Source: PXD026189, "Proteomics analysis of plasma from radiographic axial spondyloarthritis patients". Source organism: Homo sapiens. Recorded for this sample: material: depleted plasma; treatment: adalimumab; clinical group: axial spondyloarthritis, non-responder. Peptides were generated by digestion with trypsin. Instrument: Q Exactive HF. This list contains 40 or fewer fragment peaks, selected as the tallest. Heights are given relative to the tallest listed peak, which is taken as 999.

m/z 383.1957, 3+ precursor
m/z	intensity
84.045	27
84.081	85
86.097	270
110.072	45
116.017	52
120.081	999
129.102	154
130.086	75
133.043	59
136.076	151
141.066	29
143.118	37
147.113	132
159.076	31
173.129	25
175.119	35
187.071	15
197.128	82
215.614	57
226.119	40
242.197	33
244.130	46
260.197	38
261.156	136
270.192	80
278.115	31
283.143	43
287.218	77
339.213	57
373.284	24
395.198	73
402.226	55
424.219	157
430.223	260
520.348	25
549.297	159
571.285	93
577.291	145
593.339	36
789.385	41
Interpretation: RLC[+57.0215]FFYNK
Posterior probability: 99%
Precursor mass error: +0.7 ppm
Bond coverage: 6 of 7
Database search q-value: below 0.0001
Observed mass: 1146.565 Da
Order not fixed by the main ion series: R1-L2
Explained peaks: 84.08 [imm. K-NH3], 86.10 [imm. L/I], 120.08 [imm. F], 129.10 [y1-H2O], 130.09 [y1-NH3], 133.04 [imm. C(cam)], 136.08 [imm. Y], 147.11 [y1], 215.61 [b3++], 242.20 [a2], 244.13 [y2-NH3], 261.16 [y2], 270.19 [b2], 278.12 [internal YN], 402.23 [a3], 424.22 [y3], 430.22 [b3], 549.30 [a4], 571.29 [y4], 577.29 [b4]